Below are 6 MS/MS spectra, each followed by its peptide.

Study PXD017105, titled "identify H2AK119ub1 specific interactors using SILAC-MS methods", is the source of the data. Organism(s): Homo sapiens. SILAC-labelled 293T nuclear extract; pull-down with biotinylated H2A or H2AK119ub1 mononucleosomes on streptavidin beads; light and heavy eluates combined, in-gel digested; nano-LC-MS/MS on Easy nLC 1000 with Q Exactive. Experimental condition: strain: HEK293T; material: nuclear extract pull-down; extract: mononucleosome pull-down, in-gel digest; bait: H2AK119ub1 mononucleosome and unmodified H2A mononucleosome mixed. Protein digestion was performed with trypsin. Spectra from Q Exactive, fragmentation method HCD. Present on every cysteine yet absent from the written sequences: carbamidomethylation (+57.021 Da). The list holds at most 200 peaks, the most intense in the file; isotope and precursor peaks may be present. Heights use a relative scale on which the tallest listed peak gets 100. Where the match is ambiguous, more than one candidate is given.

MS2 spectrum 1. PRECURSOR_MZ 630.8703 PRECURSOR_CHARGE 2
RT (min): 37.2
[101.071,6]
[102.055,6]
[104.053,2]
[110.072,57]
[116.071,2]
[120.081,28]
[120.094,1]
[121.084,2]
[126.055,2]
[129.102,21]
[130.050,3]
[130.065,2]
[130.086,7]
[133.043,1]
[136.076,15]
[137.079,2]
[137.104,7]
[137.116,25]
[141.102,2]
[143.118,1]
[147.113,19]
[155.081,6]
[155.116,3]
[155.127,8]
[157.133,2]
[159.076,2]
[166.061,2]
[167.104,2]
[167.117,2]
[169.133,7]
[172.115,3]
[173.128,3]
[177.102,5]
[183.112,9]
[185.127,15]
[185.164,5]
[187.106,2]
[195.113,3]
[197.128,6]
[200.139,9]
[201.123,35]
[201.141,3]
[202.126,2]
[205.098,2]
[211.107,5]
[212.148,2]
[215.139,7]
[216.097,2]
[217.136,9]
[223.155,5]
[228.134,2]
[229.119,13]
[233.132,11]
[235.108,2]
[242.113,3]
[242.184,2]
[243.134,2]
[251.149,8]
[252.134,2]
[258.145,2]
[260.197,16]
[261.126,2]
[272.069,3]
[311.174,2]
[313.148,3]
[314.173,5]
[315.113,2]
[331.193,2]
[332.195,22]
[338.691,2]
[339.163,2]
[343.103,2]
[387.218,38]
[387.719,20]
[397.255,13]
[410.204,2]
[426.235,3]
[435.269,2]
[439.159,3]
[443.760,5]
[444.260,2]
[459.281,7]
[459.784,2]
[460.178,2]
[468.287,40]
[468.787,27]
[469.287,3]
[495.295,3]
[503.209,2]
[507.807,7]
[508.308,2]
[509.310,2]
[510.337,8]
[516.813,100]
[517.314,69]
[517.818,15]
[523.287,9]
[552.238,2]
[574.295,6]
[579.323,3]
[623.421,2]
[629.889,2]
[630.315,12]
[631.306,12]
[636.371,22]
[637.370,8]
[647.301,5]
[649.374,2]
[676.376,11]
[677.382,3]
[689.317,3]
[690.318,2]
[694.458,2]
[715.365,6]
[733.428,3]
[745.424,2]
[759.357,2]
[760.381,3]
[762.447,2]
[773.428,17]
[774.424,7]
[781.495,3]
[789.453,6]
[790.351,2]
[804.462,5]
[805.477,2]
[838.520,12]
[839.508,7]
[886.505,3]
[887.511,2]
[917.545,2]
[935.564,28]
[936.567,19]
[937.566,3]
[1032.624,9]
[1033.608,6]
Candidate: EVPPGSAIIHIK, secure, 99%
PTMs: none; Precursor error: +1.8 ppm; Taxon: Homo sapiens
Peak assignments: 516.813 y(10)++; 517.314 y(10)++ isotope; 110.072 imm. H; 468.287 y(9)++; 201.123 a(2); 935.564 y(9); 468.787 y(9)++ isotope; 129.102 y(1)-H2O; 147.113 y(1); 936.567 y(9) isotope; 260.197 y(2); 517.818 y(10)++ 2nd isotope; 185.127 internal AI; 229.119 b(2); 397.255 y(3); 838.520 y(8); 523.287 internal PPGSAI; 1032.624 y(10); 510.337 y(4); 251.149 internal IH; 169.133 internal VP-CO; 507.807 y(10)-H2O++; 130.086 y(1)-NH3; 459.281 y(9)-H2O++; 197.128 internal VP; 102.055 a(1); 155.081 internal PG; 211.107 b(2)-H2O; 223.155 internal IH-CO; 313.148 internal PGSA; 937.566 y(9) 2nd isotope; 242.113 internal PGS; 195.113 internal PP; 426.235 internal PGSAI; 469.287 y(9)++ 2nd isotope; 781.495 y(7); 159.076 internal SA; 694.458 y(6); 202.126 a(2) isotope; 508.308 y(10)-H2O++ isotope; 242.184 y(2)-H2O; 459.784 y(9)-H2O++ isotope; 252.134 internal PPG; 435.269 internal AIIH; 167.117 internal PP-CO; 157.133 internal AI-CO; 917.545 y(9)-H2O; 623.421 y(5); 410.204 internal PPGSA; 216.097 internal GSA

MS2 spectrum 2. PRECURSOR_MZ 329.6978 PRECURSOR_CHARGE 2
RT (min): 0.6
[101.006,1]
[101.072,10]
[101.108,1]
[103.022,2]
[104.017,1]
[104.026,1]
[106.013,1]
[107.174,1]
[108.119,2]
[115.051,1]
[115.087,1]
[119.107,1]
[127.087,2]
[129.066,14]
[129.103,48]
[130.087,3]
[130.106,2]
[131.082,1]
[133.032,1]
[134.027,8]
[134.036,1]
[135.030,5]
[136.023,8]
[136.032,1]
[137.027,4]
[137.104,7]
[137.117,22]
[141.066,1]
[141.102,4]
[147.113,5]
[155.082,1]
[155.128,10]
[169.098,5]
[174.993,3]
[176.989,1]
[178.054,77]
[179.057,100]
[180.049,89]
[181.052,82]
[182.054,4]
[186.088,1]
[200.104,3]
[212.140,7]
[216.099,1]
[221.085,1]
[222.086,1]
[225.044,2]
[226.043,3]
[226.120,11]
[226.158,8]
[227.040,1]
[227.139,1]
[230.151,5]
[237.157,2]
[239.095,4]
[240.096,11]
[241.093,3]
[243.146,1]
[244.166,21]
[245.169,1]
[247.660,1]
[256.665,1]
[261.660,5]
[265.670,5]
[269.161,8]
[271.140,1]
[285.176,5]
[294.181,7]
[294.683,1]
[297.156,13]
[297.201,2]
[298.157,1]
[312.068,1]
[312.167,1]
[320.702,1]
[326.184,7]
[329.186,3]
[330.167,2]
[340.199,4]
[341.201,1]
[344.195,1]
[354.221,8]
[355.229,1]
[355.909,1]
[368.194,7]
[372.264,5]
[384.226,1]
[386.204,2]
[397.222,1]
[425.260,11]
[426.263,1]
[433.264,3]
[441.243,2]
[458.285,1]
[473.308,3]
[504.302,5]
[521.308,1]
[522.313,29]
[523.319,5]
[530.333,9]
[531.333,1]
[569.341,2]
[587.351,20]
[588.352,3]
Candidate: AGGTKPK, secure, 99%
PTMs: none; Precursor error: +0.1 ppm; Taxon: Homo sapiens
Peak assignments: 129.103 y(1)-H2O; 244.166 y(2); 587.351 y(6); 129.066 b(2); 101.072 a(2); 530.333 y(5); 294.181 y(6)++; 285.176 y(6)-H2O++; 265.670 y(5)++; 147.113 y(1); 372.264 y(3); 130.087 y(1)-NH3; 588.352 y(6) isotope; 473.308 y(4); 237.157 y(4)++; 130.106 y(1)-H2O isotope; 569.341 y(6)-H2O; 256.665 y(5)-H2O++; 245.169 y(2) isotope; 186.088 b(3); 531.333 y(5) isotope; 397.222 b(5)-H2O; 294.683 y(6)++ isotope; 101.108 imm. K; 227.139 y(2)-NH3; 355.229 y(3)-NH3

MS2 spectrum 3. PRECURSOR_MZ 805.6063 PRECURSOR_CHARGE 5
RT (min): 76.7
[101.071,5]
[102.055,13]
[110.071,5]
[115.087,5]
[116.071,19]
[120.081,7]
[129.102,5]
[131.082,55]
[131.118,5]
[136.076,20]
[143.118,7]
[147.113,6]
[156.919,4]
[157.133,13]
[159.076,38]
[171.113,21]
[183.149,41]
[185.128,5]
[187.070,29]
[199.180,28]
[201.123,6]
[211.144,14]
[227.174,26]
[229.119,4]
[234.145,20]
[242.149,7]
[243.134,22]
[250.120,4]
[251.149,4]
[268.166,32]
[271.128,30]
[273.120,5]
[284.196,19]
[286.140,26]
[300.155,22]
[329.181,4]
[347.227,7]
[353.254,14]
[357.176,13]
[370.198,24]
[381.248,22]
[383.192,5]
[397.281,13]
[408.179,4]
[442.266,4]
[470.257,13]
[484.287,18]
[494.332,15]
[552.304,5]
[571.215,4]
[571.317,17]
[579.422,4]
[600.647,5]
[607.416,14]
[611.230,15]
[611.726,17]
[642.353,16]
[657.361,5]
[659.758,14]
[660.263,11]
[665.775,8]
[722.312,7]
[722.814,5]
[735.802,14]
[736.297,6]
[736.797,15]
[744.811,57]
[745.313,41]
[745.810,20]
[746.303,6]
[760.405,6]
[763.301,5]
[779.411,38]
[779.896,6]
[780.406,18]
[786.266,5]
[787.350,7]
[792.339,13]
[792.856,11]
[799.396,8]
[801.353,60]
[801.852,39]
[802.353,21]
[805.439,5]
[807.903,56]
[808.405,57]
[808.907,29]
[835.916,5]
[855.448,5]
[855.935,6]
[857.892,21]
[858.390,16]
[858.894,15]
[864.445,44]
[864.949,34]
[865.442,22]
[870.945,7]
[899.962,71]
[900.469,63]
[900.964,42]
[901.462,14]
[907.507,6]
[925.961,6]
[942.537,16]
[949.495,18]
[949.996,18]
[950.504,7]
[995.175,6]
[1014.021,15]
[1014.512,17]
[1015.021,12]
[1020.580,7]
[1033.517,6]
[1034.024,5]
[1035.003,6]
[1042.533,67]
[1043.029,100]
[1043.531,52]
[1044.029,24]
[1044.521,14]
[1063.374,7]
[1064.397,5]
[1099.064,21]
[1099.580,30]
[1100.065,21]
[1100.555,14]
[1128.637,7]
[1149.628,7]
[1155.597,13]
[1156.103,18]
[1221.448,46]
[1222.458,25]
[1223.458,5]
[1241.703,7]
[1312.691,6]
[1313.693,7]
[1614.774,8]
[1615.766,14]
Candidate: SANYCHTSQGDPIGLILLGEVALGNMYELKHASHISK, secure, 99%
PTMs: only the fixed ones; Precursor error: -0.8 ppm; Taxon: Homo sapiens
Peak assignments: 1043.029 y(19)++ isotope; 899.962 y(16)++; 1042.533 y(19)++; 900.469 y(16)++ isotope; 801.353 b(15)++; 744.811 b(14)++; 808.405 y(14)++ isotope; 807.903 y(14)++; 131.082 a(2); 1043.531 y(19)++ 2nd isotope; 1221.448 b(11); 864.445 y(15)++; 900.964 y(16)++ 2nd isotope; 183.149 internal PI-CO; 745.313 b(14)++ isotope; 801.852 b(15)++ isotope; 159.076 b(2); 779.411 y(7); 864.949 y(15)++ isotope; 268.166 internal PIG; 187.070 internal GE; 808.907 y(14)++ 2nd isotope; 199.180 internal LI-CO; 286.140 internal GEV; 227.174 internal LI; 1222.458 b(11) isotope; 1044.029 y(19)++ 3rd isotope; 243.134 internal EL; 300.155 internal LGE; 381.248 internal PIGL; 857.892 b(16)++; 1099.064 y(20)++; 802.353 b(15)++ 2nd isotope; 171.113 internal IG; 745.810 b(14)++ 2nd isotope; 136.076 imm. Y; 234.145 y(2); 284.196 internal IGL; 484.287 y(4); 1156.103 y(21)++ isotope; 949.996 y(17)++ isotope; 949.495 y(17)++; 571.317 y(5); 611.726 b(11)++ isotope; 858.390 b(16)++ isotope; 642.353 y(6); 858.894 b(16)++ 2nd isotope; 611.230 b(11)++; 1014.021 y(18)++; 494.332 internal PIGLI; 659.758 b(12)++; 735.802 b(14)-H2O++; 901.462 y(16)++ 3rd isotope; 211.144 internal PI; 1615.766 y(14) isotope; 607.416 internal PIGLIL; 102.055 imm. E; 157.133 internal AL-CO; 357.176 internal GEVA; 397.281 internal IGLI; 1155.597 y(21)++; 792.339 b(15)-H2O++; 660.263 b(12)++ isotope; 799.396 y(14)-NH3++; 1614.774 y(14); 1313.693 y(11) isotope; 1020.580 y(9); 1149.628 y(10); 143.118 internal IG-CO; 347.227 y(3); 242.149 internal ALG; 950.504 y(17)++ 2nd isotope; 736.297 b(14)-H2O++ isotope; 147.113 y(1); 855.935 y(15)-NH3++; 1033.517 y(19)-H2O++; 201.123 internal IS; 907.507 y(8); 1312.691 y(11); 855.448 y(15)-H2O++; 383.192 internal GDPI; 1223.458 b(11) 2nd isotope; 1034.024 y(19)-H2O++ isotope; 110.071 imm. H; 129.102 y(1)-H2O; 185.128 internal AL; 101.071 imm. Q; 273.120 b(3); 229.119 internal EV; 251.149 internal HI

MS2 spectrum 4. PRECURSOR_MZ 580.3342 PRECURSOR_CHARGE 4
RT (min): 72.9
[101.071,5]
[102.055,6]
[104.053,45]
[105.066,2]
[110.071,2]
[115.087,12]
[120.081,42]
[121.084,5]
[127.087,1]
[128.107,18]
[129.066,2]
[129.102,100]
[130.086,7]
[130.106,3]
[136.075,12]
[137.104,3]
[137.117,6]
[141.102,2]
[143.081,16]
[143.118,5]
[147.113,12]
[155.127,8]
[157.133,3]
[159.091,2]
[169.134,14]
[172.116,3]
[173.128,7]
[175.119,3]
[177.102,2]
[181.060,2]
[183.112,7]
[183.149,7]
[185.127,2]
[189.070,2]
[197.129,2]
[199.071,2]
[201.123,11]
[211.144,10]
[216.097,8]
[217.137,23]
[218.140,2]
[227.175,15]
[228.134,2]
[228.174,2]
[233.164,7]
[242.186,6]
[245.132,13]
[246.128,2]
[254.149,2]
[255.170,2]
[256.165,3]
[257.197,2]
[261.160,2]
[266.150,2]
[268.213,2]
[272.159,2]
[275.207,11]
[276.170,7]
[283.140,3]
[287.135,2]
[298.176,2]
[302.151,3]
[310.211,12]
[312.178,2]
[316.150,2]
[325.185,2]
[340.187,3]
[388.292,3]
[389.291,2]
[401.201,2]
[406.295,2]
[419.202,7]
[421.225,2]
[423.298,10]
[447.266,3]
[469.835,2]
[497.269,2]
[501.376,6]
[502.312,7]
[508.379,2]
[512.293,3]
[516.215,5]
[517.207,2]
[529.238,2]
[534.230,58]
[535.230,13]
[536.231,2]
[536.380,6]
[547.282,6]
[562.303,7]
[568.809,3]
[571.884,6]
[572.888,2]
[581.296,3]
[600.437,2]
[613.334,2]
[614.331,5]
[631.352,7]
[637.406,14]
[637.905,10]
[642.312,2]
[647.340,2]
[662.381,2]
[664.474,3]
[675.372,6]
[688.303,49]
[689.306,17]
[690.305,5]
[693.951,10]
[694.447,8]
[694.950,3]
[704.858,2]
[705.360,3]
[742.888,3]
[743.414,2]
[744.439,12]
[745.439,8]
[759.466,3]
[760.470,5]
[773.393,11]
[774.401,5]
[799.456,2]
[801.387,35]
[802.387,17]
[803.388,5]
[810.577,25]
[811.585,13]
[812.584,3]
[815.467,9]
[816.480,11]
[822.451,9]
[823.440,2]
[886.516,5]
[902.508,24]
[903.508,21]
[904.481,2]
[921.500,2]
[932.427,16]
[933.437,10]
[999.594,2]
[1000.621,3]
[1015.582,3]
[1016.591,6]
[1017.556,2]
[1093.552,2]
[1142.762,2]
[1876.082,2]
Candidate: RFDDPGLMLMGFKPLVLLKK, secure, 99%
PTMs: none; Precursor error: +1.0 ppm; Taxon: Homo sapiens
Peak assignments: 129.102 y(1)-H2O; 534.230 b(4); 688.303 b(6); 104.053 imm. M; 120.081 imm. F; 801.387 b(7); 810.577 y(7); 802.387 b(7) isotope; 689.306 b(6) isotope; 932.427 b(8); 637.406 y(11)++; 535.230 b(4) isotope; 811.585 y(7) isotope; 310.211 internal PLV; 147.113 y(1); 773.393 a(7); 275.207 y(2); 637.905 y(11)++ isotope; 423.298 internal PLVL; 933.437 b(8) isotope; 693.951 y(12)++; 694.447 y(12)++ isotope; 419.202 b(3); 130.086 y(1)-NH3; 571.884 y(10)++; 501.376 y(4); 536.380 internal PLVLL; 803.388 b(7) 2nd isotope; 774.401 a(7) isotope; 690.305 b(6) 2nd isotope; 121.084 imm. F isotope; 516.215 b(4)-H2O; 130.106 y(1)-H2O isotope; 664.474 internal PLVLLK; 302.151 internal GLM; 388.292 y(3); 759.466 y(13)++; 512.293 internal PGLML; 694.950 y(12)++ 2nd isotope; 812.584 y(7) 2nd isotope; 517.207 b(4)-NH3; 1142.762 y(10); 257.197 y(2)-H2O; 600.437 y(5); 401.201 b(7)++; 536.231 b(4) 2nd isotope; 469.835 y(8)++

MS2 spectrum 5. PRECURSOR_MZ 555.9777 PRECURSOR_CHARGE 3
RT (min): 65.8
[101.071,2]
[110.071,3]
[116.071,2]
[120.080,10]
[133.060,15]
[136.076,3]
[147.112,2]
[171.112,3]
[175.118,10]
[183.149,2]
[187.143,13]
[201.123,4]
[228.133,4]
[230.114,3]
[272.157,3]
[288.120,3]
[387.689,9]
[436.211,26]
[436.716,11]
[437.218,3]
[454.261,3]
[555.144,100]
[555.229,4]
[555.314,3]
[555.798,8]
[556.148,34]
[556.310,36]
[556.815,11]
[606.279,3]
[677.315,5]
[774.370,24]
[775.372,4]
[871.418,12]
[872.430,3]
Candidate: LGTLSLPLPPAQTSDR, probable, 90%
PTMs: none; Precursor error: +0.9 ppm; Taxon: Homo sapiens
Peak assignments: 436.211 y(8)++; 774.370 y(7); 871.418 y(8); 436.716 y(8)++ isotope; 175.118 y(1); 387.689 y(7)++; 677.315 y(6); 201.123 internal LS; 775.372 y(7) isotope; 454.261 b(5)-H2O; 606.279 y(5); 437.218 y(8)++ 2nd isotope; 272.157 b(3); 230.114 internal QT; 171.112 b(2); 101.071 imm. Q

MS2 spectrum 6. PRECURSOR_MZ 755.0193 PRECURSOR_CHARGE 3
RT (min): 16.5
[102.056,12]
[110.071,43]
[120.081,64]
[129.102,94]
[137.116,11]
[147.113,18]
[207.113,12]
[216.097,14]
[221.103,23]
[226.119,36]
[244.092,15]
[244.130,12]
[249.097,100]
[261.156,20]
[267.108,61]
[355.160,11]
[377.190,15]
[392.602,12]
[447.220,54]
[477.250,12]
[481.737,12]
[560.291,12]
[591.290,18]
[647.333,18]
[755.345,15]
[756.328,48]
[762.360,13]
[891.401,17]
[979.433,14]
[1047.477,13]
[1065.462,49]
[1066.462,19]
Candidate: EHKVDKNEAFSSEDSLGENK, probable, 90%
PTMs: none; Precursor error: -1.7 ppm; Taxon: Homo sapiens
Peak assignments: 249.097 b(2)-H2O; 129.102 y(1)-H2O; 120.081 imm. F; 267.108 b(2); 447.220 y(4); 1065.462 y(10); 110.071 imm. H; 261.156 y(2); 1066.462 y(10) isotope; 147.113 y(1); 591.290 b(5)-H2O; 647.333 y(6); 891.401 y(8); 377.190 b(3)-H2O; 244.092 internal NE; 216.097 internal NE-CO; 762.360 y(7); 477.250 b(4)-NH3; 102.056 a(1); 481.737 b(8)-H2O++; 244.130 y(2)-NH3